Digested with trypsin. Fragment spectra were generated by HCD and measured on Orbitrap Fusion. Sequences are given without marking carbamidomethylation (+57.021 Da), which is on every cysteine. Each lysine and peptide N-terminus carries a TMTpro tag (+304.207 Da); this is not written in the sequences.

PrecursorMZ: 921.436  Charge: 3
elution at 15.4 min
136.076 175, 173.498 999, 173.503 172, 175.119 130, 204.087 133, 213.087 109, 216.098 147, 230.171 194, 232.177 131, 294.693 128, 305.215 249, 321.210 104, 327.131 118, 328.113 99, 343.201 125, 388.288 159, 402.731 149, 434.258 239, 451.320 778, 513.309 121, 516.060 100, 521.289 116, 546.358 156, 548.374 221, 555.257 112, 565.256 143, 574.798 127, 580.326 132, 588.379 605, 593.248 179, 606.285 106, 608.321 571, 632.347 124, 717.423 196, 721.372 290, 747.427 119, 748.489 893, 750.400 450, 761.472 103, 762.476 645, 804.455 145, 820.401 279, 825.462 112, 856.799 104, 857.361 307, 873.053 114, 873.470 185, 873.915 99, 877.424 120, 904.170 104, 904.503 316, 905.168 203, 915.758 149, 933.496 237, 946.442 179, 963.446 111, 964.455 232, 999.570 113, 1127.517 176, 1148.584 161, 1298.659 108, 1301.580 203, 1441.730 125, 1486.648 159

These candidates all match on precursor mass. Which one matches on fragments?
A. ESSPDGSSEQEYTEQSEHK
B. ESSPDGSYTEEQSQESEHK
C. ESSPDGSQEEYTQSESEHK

ESSPDGSYTEEQSQESEHK, choice B. For the b and y ions, the match counts are 12 for A, 17 for B and 15 for C.

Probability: 0.99
Interpreted peaks: y1 (451.320) | y2 (588.379) | b3 (608.321) | b5 (820.401) | whole tag (305.215) | b1 (434.258) | y5 (933.496) | b7 (964.455) | y3 (717.423) | b7-H2O (946.442) | b8 (1127.517) | Imm-Y (136.076) | y7 (1148.584) | b11 (1486.648) | parent-NH3+++ (915.758) | y4++ (402.731) | y4 (804.455) | a3 (580.326) | y2++ (294.693) | y7++ (574.798) | b6 (877.424) | b2 (521.289) | y14-NH3++ (963.446)